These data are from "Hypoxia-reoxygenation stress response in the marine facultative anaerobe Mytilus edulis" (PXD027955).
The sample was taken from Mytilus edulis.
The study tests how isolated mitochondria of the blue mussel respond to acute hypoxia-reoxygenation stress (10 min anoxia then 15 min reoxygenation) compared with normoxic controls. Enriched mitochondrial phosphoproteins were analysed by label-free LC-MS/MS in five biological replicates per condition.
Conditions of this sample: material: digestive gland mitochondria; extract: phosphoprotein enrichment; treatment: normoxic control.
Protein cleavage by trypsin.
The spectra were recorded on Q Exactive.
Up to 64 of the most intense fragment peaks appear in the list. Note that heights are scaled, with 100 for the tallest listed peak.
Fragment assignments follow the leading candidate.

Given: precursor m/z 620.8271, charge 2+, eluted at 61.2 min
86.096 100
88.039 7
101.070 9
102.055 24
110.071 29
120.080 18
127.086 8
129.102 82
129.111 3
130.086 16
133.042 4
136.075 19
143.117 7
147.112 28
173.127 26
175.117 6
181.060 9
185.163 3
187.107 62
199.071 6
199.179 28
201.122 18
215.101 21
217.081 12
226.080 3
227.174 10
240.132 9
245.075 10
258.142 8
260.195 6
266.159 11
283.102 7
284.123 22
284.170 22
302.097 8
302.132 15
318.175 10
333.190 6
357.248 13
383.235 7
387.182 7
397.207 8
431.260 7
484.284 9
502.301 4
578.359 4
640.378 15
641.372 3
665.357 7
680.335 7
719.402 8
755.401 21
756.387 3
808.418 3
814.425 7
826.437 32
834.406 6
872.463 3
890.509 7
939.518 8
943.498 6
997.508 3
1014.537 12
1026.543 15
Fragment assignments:
* 86.096 = Imm-L/I
* 88.039 = a1
* 110.071 = Imm-H
* 129.102 = y1-H2O
* 130.086 = y1-NH3
* 147.112 = y1
* 173.127 = int SL-CO
* 187.107 = a2
* 201.122 = int SL
* 215.101 = b2
* 240.132 = int GVT-H2O
* 258.142 = int GVT
* 266.159 = y2-H2O
* 284.123 = b3-H2O
* 284.170 = y2
* 302.132 = b3
* 383.235 = y3
* 387.182 = int SLAD
* 397.207 = b4-H2O
* 484.284 = y4
* 640.378 = y6
* 755.401 = y7
* 808.418 = y8-H2O
* 826.437 = y8
* 939.518 = y9
* 1026.543 = y10
Peptide matches:
  DVSLADGVTVHK - 0.99
Theoretical neutral mass: 1239.6459 Da
Mass error: -5.0 ppm
Explained intensity: 66%
Backbone bonds with an ion: 9 of 11
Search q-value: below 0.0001
Protein: SMP-LTD domain-containing protein (MEDL_28915, A0A8S3SA73)
Location: 434-445
Observed mass: 1239.640 Da